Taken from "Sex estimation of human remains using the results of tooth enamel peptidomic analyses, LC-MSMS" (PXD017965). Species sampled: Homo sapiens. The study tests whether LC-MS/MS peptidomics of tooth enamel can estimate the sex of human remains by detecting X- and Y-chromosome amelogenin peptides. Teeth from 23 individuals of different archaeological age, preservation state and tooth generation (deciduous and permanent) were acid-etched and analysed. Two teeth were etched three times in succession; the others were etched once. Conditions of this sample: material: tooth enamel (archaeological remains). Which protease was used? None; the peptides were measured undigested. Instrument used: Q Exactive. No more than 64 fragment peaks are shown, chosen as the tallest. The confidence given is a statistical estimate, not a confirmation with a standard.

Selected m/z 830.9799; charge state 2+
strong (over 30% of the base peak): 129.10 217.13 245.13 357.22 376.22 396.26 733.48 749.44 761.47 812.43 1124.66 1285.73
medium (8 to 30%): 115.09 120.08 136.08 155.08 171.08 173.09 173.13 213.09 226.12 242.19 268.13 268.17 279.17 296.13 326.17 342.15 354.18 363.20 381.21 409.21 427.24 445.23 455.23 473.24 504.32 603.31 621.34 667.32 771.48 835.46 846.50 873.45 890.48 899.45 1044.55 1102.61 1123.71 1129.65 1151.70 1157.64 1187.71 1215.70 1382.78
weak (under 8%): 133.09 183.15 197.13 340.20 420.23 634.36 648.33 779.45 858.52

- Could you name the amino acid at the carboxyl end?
  L/I = leucine or isoleucine.

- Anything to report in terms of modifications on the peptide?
  Yes, the peptide carries cyclisation to pyroglutamate on the N-terminus.

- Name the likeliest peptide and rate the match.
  {"(-17.03)-QPSLKPQQPGLKPFL": "99%"}

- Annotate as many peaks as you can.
    120.08 imm. F
  268.13 a3+
  268.17 int PGL
  279.17 y2+
  296.13 b3+
  354.18 int PQQ
  376.22 y3+
  381.21 a4+
  396.26 int PGLK
  409.21 b4+
  504.32 y4+
  621.34 int PQQPGL
  634.36 b6+
  771.48 y7+
  873.45 b8-NH3+
  890.48 b8+
  1044.55 b10+
  1129.65 a11+
  1157.64 b11+
  1285.73 b12+
  1382.78 b13+